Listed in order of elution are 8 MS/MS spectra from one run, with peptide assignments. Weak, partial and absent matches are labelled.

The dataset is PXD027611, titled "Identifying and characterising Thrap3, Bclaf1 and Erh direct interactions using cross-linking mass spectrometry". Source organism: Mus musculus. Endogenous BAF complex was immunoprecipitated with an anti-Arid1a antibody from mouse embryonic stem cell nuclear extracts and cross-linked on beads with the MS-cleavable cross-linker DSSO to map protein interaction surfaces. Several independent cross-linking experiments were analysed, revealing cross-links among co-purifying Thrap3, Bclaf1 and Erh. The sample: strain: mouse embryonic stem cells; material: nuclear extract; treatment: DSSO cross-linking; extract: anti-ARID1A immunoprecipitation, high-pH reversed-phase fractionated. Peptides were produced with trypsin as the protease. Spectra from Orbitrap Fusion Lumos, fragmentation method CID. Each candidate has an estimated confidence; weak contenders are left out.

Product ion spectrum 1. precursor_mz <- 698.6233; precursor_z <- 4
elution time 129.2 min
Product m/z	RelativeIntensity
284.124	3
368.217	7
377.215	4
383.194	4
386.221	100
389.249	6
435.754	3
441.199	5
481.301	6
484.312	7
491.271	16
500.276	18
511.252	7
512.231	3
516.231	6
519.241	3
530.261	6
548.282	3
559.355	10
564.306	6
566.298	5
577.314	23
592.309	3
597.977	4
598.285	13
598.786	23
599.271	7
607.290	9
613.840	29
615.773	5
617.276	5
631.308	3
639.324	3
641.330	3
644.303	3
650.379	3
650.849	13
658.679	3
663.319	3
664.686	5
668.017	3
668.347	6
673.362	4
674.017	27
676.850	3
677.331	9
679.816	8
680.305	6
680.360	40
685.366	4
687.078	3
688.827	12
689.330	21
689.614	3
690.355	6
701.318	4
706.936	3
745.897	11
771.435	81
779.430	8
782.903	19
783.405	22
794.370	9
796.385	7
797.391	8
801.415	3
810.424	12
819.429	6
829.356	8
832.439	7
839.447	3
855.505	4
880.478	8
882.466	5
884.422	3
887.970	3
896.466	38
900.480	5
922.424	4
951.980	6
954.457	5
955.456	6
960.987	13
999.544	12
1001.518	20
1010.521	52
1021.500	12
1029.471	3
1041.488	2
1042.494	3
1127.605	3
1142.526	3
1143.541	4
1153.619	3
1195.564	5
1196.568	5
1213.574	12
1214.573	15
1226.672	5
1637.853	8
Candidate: LVTAVSNNTVQVYTFPEGVPDGILTR selected as M+1
Confidence: 90%
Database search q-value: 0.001
Species: Mus musculus
Measured neutral mass: 2790.464 Da (M+1 peak)
Ion assignments:
* 284.124 = PEG internal
* 377.215 = y7-H2O++
* 383.194 = PEGV internal
* 386.221 = y7++
* 389.249 = y3+
* 435.754 = y8++
* 484.312 = b5+
* 511.252 = VYTF internal
* 559.355 = y5+
* 577.314 = y11++
* 650.849 = y12++
* 771.435 = y7+
* 782.903 = y14++
* 783.405 = y14++ isotope
* 832.439 = y15++
* 882.466 = b9-H2O+
* 896.466 = y16++
* 900.480 = b9+
* 999.544 = b10+
* 1127.605 = b11+
* 1153.619 = y11+
* 1226.672 = b12+
* 1637.853 = b15+

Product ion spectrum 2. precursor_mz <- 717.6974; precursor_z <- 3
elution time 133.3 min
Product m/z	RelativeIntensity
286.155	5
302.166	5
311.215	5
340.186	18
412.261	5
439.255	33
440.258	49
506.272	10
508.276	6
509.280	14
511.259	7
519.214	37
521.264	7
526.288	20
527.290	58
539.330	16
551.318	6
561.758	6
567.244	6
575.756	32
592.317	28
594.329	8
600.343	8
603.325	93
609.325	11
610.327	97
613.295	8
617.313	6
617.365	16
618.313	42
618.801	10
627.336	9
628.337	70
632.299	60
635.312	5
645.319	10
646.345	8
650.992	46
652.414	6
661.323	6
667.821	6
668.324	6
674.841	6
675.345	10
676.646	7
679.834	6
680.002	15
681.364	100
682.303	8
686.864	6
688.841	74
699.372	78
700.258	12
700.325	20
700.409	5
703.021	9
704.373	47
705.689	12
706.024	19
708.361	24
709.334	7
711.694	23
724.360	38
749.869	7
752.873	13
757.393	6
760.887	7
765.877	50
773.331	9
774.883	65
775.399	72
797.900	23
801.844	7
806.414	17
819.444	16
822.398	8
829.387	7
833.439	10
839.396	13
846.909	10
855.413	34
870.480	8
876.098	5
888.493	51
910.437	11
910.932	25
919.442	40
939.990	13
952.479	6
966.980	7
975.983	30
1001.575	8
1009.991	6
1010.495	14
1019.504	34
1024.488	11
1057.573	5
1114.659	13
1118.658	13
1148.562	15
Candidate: LSIQDNNVDLILATPPFSR with a calcium ion in place of two protons (+37.947 Da); the site is not settled
Confidence: 90%
Measured neutral mass: 2150.070 Da
Ion assignments:
* 302.166 = y5++
* 506.272 = y4+
* 603.325 = y5+
* 613.295 = y16+++
* 650.992 = y17+++
* 675.345 = y12-NH3++
* 680.002 = y18+++
* 704.373 = y6+
* 711.694 = precursor-H2O+++
* 757.393 = y7-H2O+
* 797.900 = y14++
* 855.413 = y15++
* 870.480 = y8-H2O+
* 888.493 = y8+
* 910.437 = y16-H2O++
* 910.932 = y16-NH3++
* 919.442 = y16++
* 966.980 = y17-H2O++
* 975.983 = y17++
* 1001.575 = y9+
* 1010.495 = y18-H2O++
* 1019.504 = y18++
* 1114.659 = y10+

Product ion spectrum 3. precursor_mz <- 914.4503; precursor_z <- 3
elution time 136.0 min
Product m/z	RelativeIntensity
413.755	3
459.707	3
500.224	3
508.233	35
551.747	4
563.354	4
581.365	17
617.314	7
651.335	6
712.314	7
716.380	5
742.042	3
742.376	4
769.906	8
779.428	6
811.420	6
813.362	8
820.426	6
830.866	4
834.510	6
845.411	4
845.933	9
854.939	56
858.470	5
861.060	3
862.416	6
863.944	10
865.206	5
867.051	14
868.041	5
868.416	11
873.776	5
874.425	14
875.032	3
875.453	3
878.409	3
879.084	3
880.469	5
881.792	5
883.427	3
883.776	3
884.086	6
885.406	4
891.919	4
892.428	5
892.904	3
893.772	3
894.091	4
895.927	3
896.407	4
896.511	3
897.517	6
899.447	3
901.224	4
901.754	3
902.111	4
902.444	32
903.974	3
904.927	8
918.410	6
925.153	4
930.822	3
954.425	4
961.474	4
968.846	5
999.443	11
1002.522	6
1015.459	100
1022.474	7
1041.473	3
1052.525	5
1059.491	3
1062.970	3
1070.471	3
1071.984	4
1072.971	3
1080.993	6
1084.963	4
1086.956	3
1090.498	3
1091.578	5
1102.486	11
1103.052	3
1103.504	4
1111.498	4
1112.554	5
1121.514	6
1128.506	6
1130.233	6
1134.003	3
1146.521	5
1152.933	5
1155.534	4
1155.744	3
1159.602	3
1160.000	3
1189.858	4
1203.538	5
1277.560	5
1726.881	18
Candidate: TPGVLLPGVGGPSAFGMTSPPPPTS[Phospho]PSR
Confidence: 40%
Other candidates: TPGVLLPGVGGPSAFGMTSPPPPT[Phospho]SPSR, 5%; TPGVLLPGVGGPSAFGMTSPPPPTSPS[Phospho]R, 5%; other, 50%
Same sequence; the site is what is uncertain.
Measured neutral mass: 2740.329 Da
Ion assignments under the best match:
* 459.707 = y8++
* 508.233 = y9++
* 551.747 = y10++
* 563.354 = b6-H2O+
* 581.365 = b6+
* 820.426 = y8-H3PO4+
* 834.510 = b9+
* 881.792 = precursor-H3PO4+++
* 918.410 = y8+
* 954.425 = y19++
* 1015.459 = y9+
* 1071.984 = y22-H2O++
* 1080.993 = y22++
* 1102.486 = y10+
* 1203.538 = y11+
* 1726.881 = b19+

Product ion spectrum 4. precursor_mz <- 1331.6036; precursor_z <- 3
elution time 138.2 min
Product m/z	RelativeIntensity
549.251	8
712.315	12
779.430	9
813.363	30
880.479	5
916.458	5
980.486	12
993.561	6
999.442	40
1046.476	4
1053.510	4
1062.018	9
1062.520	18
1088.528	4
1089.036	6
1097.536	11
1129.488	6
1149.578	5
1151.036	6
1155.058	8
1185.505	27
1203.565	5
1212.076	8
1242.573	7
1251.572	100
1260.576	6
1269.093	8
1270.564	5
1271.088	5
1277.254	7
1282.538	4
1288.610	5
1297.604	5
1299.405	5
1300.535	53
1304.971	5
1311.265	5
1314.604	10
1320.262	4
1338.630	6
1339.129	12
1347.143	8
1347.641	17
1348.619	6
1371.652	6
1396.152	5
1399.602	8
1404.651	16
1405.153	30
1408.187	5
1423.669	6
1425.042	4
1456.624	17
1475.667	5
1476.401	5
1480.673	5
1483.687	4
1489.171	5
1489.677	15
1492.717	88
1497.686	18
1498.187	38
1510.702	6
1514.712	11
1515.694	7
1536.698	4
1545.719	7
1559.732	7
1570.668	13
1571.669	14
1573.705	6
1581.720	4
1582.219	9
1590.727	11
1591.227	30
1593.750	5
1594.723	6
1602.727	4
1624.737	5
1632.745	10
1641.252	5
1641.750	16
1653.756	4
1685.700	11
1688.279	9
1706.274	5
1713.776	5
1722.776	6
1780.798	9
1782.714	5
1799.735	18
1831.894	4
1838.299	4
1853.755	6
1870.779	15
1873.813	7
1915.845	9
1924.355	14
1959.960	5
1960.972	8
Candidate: GETTTEAVDAATAE[Dehydrated]KVFKQYANDNGVDGEWTYDDATK
Confidence: 20%
Other candidates: GETTTEAVDAAT[Dehydrated]AEKVFKQYANDNGVDGEWTYDDATK, 10%; other, 70%
Same sequence; the site is what is uncertain.
Measured neutral mass: 3991.789 Da
Ion assignments under the best match:
* 549.251 = y5+
* 712.315 = y6+
* 813.363 = y7+
* 916.458 = b18++
* 980.486 = b19++
* 999.442 = y8+
* 1053.510 = b20-NH3++
* 1062.018 = b20++
* 1062.520 = b20++ isotope
* 1088.528 = b21-H2O++
* 1089.036 = b21-H2O++ isotope
* 1097.536 = b21++
* 1185.505 = y10+
* 1203.565 = b23-NH3++
* 1212.076 = b23++
* 1260.576 = b24-NH3++
* 1269.093 = b24++
* 1288.610 = b25-H2O++
* 1297.604 = b25++
* 1300.535 = y11+
* 1338.630 = b26-NH3++
* 1339.129 = b26-NH3++ isotope
* 1347.143 = b26++
* 1347.641 = b26++ isotope
* 1399.602 = y12+
* 1404.651 = b27++
* 1405.153 = b27++ isotope
* 1456.624 = y13+
* 1489.171 = b29-NH3++
* 1489.677 = b29-NH3++ isotope
* 1497.686 = b29++
* 1498.187 = b29++ isotope
* 1536.698 = y28-NH3++
* 1570.668 = y14+
* 1571.669 = y14+ isotope
* 1581.720 = b30-H2O++
* 1582.219 = b30-NH3++
* 1590.727 = b30++
* 1591.227 = b30++ isotope
* 1602.727 = y29++
* 1632.745 = b31-NH3++
* 1641.252 = b31++
* 1641.750 = b31++ isotope
* 1685.700 = y15+
* 1713.776 = b32-H2O++
* 1722.776 = b32++
* 1782.714 = y16-NH3+
* 1799.735 = y16+
* 1831.894 = b18+
* 1853.755 = y17-NH3+
* 1870.779 = y17+
* 1959.960 = b19+
* 1960.972 = b19+ isotope

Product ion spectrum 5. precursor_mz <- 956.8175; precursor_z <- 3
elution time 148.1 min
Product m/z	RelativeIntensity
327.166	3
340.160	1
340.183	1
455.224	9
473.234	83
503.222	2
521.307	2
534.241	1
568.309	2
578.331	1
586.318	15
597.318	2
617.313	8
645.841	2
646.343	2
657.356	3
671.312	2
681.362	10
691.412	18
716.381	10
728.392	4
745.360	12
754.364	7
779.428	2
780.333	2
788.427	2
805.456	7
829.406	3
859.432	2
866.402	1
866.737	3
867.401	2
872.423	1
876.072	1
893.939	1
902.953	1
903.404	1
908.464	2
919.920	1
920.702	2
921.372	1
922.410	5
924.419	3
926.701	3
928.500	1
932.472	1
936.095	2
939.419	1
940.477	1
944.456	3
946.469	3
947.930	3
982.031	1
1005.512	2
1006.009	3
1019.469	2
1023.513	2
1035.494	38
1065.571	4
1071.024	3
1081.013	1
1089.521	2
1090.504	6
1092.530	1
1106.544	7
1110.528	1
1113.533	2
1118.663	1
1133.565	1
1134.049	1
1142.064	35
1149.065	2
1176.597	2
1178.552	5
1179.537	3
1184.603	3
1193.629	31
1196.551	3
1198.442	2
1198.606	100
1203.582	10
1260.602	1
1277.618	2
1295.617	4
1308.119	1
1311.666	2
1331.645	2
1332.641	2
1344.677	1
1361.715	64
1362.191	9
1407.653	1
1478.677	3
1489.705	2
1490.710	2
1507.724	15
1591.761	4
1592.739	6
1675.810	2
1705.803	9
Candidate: AVPNPVINPYQPAPPSGYFMAAIPQTQ
Confidence: 90%
Error: -0.3 ppm
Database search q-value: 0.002
Species: Mus musculus
Measured neutral mass: 2867.431 Da
Ion assignments:
* 327.166 = PQT internal
* 455.224 = y4-H2O+
* 473.234 = y4+
* 503.222 = NPYQ internal
* 521.307 = PNPVI internal
* 568.309 = y5-H2O+
* 578.331 = b6+
* 586.318 = y5+
* 657.356 = y6+
* 691.412 = b7+
* 728.392 = y7+
* 788.427 = b8-NH3+
* 805.456 = b8+
* 859.432 = y8+
* 1065.571 = b10+
* 1176.597 = b11-NH3+
* 1193.629 = b11+
* 1295.617 = y12-H2O+
* 1361.715 = b13+
* 1489.705 = y14-H2O+
* 1490.710 = y14-H2O+ isotope
* 1507.724 = y14+
* 1675.810 = y16+

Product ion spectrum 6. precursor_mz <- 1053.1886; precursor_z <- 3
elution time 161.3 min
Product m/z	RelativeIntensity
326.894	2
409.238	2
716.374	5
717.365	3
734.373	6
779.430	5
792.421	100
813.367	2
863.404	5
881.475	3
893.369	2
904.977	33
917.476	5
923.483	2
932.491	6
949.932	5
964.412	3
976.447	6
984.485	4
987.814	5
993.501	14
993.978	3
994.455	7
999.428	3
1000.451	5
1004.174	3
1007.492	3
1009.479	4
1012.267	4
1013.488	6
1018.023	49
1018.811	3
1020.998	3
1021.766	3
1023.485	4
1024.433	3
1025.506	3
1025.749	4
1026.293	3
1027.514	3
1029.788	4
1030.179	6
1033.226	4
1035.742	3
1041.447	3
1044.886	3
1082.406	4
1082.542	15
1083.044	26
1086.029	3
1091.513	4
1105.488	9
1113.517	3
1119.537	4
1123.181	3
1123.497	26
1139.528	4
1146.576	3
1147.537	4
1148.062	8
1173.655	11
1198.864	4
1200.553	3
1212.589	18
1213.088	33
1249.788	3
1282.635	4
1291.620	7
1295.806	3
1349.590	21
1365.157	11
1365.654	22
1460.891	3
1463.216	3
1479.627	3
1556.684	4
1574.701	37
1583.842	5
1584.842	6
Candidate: VESIFGTEMEPEPQPPSEPVSGMLELLSK
Confidence: 90%
Error: +6.1 ppm
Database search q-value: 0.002
Species: Mus musculus
Measured neutral mass: 3156.544 Da
Ion assignments:
* 734.373 = b7+
* 792.421 = y15++
* 904.977 = y17++
* 976.447 = b9-H2O+
* 994.455 = b9+
* 1018.023 = y19++
* 1082.542 = y20++
* 1083.044 = y20++ isotope
* 1105.488 = b10-H2O+
* 1123.497 = b10+
* 1148.062 = y21++
* 1173.655 = y11+
* 1212.589 = y22++
* 1213.088 = y22++ isotope
* 1291.620 = y24++
* 1349.590 = b12+
* 1365.157 = y25++
* 1365.654 = y25++ isotope
* 1556.684 = b14-H2O+
* 1574.701 = b14+
* 1583.842 = y15+
* 1584.842 = y15+ isotope

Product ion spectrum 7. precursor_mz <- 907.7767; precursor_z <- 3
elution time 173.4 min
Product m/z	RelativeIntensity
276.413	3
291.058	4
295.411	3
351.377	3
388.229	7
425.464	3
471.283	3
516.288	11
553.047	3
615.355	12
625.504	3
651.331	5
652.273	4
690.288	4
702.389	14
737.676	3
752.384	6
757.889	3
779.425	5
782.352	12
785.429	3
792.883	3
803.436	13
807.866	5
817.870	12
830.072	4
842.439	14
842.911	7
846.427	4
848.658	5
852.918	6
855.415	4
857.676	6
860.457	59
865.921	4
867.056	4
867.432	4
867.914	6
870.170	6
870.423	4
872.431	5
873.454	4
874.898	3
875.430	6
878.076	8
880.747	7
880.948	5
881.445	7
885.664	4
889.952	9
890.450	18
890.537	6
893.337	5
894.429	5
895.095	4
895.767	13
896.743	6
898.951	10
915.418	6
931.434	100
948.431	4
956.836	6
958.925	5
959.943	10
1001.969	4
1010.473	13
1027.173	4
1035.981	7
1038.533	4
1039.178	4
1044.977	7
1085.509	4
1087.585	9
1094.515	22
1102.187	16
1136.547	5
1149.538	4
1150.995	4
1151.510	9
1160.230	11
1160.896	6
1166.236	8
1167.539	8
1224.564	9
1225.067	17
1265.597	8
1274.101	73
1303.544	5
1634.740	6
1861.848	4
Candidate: MGSENLN[Deamidated]GQLEEFLANIGTSVQNVR
Confidence: 75%
Other candidates: MGSEN[Deamidated]LNGQLEEFLANIGTSVQNVR, 10%; other, 15%
Same sequence; the site is what is uncertain.
Species: Mus musculus
Measured neutral mass: 2720.308 Da
Ion assignments under the best match:
* 388.229 = y3+
* 516.288 = y4+
* 615.355 = y5+
* 702.389 = y6+
* 785.429 = y7-H2O+
* 803.436 = y7+
* 842.439 = y8-H2O+
* 860.457 = y8+
* 1087.585 = y10+
* 1303.544 = b12+
* 1634.740 = b15+
* 1861.848 = b17+

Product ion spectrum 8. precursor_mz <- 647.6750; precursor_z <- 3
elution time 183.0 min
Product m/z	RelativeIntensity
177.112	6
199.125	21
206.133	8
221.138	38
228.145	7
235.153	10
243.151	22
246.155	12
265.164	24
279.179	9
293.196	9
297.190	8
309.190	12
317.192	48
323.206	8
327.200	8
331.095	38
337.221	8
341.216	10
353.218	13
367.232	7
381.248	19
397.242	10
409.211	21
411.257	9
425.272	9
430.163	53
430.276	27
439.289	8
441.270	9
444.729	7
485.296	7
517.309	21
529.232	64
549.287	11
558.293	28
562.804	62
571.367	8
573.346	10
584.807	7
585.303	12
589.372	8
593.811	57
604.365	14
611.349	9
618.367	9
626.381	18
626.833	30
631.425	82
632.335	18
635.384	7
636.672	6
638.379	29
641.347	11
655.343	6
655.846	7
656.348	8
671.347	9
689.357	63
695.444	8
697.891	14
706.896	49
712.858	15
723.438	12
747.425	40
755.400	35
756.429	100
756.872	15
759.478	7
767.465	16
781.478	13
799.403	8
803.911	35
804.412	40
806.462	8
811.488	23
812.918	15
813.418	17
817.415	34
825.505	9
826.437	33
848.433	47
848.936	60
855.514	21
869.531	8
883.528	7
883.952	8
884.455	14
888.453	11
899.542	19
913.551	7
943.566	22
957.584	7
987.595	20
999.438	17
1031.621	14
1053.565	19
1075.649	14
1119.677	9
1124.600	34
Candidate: unknown
Measured neutral mass: 1940.003 Da